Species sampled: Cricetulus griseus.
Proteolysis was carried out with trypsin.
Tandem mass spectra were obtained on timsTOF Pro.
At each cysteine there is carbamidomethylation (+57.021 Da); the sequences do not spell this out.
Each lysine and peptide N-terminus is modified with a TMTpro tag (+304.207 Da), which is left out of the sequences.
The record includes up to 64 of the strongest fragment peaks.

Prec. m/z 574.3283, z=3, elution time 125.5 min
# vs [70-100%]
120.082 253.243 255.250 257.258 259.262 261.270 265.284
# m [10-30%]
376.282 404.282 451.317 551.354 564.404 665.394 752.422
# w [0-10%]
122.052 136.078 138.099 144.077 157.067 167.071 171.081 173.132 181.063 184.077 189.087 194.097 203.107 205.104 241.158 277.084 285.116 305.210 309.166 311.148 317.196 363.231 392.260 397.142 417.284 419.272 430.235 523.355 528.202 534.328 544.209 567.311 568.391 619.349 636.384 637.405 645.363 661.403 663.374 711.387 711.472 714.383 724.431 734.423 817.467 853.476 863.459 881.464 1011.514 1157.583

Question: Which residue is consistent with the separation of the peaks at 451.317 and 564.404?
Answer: The step is 113.087; leucine or isoleucine (L/I) has residue mass 113.084 and matches it.

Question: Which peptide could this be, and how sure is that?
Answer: VFNSEEFLK
Chance of being right: 0.99

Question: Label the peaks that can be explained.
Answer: 120.082: imm F, 376.282: a1, 404.282: b1, 451.317: y1, 523.355: a2, 551.354: b2, 564.404: y2, 637.405: a3, 665.394: b3, 711.472: y3, 724.431: a4, 734.423: b4-18, 752.422: b4, 853.476: a5, 863.459: b5-18, 881.464: b5, 1157.583: b7